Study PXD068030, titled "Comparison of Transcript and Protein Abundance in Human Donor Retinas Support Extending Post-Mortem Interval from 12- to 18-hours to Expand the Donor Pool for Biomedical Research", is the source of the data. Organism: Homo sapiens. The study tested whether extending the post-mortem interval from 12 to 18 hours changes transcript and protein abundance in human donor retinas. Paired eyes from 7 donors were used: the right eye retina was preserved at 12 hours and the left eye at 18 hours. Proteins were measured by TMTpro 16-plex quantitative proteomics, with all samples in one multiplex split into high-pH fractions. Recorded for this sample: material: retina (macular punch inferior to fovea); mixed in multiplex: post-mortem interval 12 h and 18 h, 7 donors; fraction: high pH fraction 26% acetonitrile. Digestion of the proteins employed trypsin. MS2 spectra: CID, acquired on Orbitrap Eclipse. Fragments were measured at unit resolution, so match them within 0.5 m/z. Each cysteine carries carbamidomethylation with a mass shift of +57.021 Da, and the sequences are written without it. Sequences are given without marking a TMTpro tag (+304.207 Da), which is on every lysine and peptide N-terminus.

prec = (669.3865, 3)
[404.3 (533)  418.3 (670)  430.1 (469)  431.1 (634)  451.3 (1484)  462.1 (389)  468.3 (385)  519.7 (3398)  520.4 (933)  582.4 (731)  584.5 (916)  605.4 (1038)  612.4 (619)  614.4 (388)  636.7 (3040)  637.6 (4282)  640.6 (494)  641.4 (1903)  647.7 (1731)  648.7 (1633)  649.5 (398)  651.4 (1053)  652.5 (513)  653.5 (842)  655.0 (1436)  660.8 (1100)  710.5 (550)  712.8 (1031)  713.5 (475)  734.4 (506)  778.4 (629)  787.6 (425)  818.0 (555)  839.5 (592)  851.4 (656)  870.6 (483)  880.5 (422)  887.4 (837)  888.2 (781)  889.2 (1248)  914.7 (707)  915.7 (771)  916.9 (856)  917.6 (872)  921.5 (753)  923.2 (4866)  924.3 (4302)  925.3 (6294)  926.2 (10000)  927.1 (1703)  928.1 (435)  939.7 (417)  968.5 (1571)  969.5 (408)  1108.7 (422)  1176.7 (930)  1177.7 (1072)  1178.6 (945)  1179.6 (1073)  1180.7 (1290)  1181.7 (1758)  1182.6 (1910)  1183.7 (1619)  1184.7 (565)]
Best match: SKVDEEQMK
Estimated confidence: very strong, 99%
Runners-up: none
Formula: C68[13C]21H151N15[15N]6O27S
Backbone bonds with an ion: 6 of 8
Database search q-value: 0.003
Species: Homo sapiens
Precursor neutral mass: 2005.138 Da
Termini: one end was not made by the enzyme
Marked peaks:
b4^2	519.7
y7	1182.6
y7 M+1	1183.7
y5	968.5
y1	451.3
b7^2	712.8
b5^2	584.5
y2	582.4
b8^2	778.4
y4	839.5
y3	710.5
y5 M+1	969.5